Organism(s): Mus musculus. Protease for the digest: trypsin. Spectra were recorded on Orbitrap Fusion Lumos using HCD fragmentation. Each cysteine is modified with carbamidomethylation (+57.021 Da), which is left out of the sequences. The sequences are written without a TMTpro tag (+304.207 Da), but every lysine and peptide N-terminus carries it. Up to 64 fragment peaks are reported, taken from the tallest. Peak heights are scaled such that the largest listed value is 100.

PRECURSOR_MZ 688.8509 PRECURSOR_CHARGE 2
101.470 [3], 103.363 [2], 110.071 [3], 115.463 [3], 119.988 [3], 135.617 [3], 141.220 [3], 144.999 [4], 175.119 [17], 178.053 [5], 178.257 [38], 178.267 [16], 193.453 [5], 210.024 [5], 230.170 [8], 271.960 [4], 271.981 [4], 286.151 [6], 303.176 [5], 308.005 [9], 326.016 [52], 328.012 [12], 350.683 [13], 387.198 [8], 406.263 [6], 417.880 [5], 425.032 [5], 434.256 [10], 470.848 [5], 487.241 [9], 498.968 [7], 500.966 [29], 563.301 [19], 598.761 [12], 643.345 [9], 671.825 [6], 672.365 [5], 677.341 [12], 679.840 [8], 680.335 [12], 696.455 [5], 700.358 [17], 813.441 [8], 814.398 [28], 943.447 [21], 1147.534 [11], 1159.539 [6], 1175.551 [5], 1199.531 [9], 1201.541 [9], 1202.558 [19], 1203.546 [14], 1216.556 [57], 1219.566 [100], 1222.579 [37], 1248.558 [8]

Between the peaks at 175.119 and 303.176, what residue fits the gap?
The interval measures 128.057 and matches glutamine (Q), residue mass 128.059.

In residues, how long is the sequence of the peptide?
It contains 8 residues.

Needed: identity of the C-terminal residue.
Arginine (R).

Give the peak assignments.
175.119,y1
303.176,y2
677.341,y5
814.398,y6
943.447,y7
434.256,b1
563.301,b2
700.358,b3
813.441,b4
487.241,b5(2+)
1202.558,b7
286.151,y2-NH3
387.198,y3-NH3
406.263,a1
672.365,a3
679.840,p-H2O(2+)
680.335,p-NH3(2+)
110.071,immonium H

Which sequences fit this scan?
EEHLCTQR
Confidence: 99%